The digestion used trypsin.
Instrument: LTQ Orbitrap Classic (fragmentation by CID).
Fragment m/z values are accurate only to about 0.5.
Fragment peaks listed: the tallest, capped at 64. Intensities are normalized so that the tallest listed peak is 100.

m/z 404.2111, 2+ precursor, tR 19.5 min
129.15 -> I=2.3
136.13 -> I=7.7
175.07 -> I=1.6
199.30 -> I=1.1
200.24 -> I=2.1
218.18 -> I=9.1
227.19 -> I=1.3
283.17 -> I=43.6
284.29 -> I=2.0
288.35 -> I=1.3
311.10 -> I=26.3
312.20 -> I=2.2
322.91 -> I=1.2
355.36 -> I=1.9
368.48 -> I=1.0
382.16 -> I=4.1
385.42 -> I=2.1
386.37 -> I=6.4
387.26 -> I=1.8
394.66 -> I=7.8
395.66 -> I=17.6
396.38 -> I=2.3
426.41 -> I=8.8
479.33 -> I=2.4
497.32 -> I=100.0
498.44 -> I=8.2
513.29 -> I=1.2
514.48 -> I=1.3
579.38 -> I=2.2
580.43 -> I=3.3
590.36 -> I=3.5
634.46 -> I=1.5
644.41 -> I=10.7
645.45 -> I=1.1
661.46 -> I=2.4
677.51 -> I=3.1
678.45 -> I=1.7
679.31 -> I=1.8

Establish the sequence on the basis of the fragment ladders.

Precursor (2+) at m/z 404.2111: neutral mass 806.408 Da.

Here is the y series, read from the C-terminus and starting from water plus a proton (19.018):
y2 218.18: +199.16 = perhaps A + K/Q (order unknown)
y4 426.41: +208.23 = perhaps A + H (order unknown)
y5 497.32: +70.91 = A
y6 644.41: +147.09 = F
From the final y ion to the whole peptide (MH+): 163.00 = Y

b-ion series, N-terminus onward, starting at 1.007 (a proton):
b2 311.10: +310.09 = perhaps F + Y, or M(+15.99) + Y (order unknown)
b3 382.16: +71.06 = A
b5 590.36: +208.20 = perhaps A + H (order unknown)
b6 661.46: +71.10 = A
From the end of the b ladder to the whole peptide (MH+, less water): 127.94 = K/Q

Putting the steps together: YFA(208.20 Da)A(K/Q). This is not a full sequence.

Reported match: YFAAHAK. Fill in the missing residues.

AH weighs 208.096, for the gap of 208.20.
Whole peptide: calculated 806.408 Da, measured 806.408.

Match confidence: almost certain
Assigned peaks:
  129.15 y1-H2O+
  200.24 y2-H2O+
  218.18 y2+
  283.17 a2+
  311.10 b2+
  382.16 b3+
  426.41 y4+
  479.33 y5-H2O+
  497.32 y5+
  498.44 y5+ M+1
  590.36 b5+
  644.41 y6+
  645.45 y6+ M+1
  661.46 b6+